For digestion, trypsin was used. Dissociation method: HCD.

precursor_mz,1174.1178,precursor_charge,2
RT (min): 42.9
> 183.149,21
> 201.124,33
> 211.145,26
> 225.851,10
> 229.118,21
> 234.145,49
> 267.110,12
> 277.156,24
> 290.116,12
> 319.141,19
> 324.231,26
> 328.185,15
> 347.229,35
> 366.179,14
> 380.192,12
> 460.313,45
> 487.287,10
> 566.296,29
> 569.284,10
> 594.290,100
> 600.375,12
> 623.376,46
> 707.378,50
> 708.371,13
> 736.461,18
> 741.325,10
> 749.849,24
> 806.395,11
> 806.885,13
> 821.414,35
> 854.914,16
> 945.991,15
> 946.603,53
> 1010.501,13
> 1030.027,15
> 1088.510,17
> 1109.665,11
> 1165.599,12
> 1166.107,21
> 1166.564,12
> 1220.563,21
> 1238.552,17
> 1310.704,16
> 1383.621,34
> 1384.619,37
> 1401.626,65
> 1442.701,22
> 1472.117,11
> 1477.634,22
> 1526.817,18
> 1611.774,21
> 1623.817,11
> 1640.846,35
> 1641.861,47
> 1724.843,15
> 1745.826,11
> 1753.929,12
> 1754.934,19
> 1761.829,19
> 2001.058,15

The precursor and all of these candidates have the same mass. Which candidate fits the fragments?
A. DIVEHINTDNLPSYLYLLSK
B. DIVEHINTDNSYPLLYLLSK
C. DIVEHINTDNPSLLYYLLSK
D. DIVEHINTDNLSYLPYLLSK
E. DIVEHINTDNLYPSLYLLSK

B fits best.

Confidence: 99%
Peaks accounted for: int. PL-CO (183.149), a2 (201.124), int. PL (211.145), b2 (229.118), y2 (234.145), int. EH (267.110), int. LY (277.156), int. PLL (324.231), b3 (328.185), y3 (347.229), int. VEH (366.179), int. EHI (380.192), y4 (460.313), a5 (566.296), b5 (594.290), int. PLLYL (600.375), y5 (623.376), b6 (707.378), y6 (736.461), b13-NH3²⁺ (741.325), b13²⁺ (749.849), b14²⁺ (806.395), b7 (821.414), y16²⁺ (945.991), y8 (946.603), y9 (1109.665), parent-NH3²⁺ (1165.599), parent-NH3²⁺ iso1 (1166.107), b11-H2O (1220.563), b11 (1238.552), b12-H2O (1383.621), b12-NH3 (1384.619), b12 (1401.626), y13 (1526.817), b14 (1611.774), y14-NH3 (1623.817), y14 (1640.846), y14 iso1 (1641.861), b15 (1724.843), y15 (1753.929), y15 iso1 (1754.934)